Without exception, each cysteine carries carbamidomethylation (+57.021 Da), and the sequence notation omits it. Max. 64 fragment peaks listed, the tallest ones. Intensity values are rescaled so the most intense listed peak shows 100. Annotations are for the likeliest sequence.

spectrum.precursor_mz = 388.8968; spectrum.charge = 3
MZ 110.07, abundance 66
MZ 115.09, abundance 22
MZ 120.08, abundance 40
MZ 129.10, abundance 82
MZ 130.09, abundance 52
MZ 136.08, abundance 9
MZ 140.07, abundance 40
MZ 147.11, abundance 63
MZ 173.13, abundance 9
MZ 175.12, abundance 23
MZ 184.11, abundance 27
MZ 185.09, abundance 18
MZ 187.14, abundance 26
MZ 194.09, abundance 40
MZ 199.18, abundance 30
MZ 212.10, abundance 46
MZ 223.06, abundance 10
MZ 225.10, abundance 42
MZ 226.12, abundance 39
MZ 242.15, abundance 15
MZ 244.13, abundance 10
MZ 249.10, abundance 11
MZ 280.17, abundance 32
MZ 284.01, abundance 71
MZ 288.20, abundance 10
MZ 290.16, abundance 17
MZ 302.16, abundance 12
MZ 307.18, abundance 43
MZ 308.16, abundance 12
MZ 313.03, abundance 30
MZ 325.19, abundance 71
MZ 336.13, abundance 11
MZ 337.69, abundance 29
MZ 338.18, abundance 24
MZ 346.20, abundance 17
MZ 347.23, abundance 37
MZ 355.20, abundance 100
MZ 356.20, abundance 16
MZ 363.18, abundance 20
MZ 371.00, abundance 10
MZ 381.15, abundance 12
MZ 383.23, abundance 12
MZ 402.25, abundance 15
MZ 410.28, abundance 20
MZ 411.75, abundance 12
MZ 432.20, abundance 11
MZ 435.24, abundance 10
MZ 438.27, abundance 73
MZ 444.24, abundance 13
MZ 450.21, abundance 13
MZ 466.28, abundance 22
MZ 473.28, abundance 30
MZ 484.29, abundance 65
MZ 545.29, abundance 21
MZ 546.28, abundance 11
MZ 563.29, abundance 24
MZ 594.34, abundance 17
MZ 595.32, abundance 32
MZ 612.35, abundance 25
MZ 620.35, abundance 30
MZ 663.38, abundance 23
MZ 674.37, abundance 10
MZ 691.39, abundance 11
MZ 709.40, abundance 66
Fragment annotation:
mz,ion
147.11,y1
347.23,y3
484.29,y4
612.35,y5
709.40,y6
355.20,y6++
411.75,y7++
129.10,y1-H2O
130.09,y1-NH3
466.28,y4-H2O
594.34,y5-H2O
595.32,y5-NH3
691.39,y6-H2O
346.20,y6-H2O++
212.10,b2-H2O
325.19,b3-H2O
438.27,b4-H2O
663.38,b6-H2O
444.24,b8-H2O++
225.10,internal HS
226.12,internal PQ
338.18,internal HSL
363.18,internal PQH
450.21,internal PQHS
563.29,internal PQHSL
110.07,imm H
Leading candidate: QTILPQHSLK [99%]
Molecular formula: C52H89N15O15; Bond coverage: 6 of 9; Source protein: Dynein axonemal heavy chain 14 (DNAH14, Q0VDD8); Neutral mass: 1163.669 Da; Order taken from the database: Q1-I3, S8-L9

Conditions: Species: Homo sapiens. How were the ions fragmented? By HCD.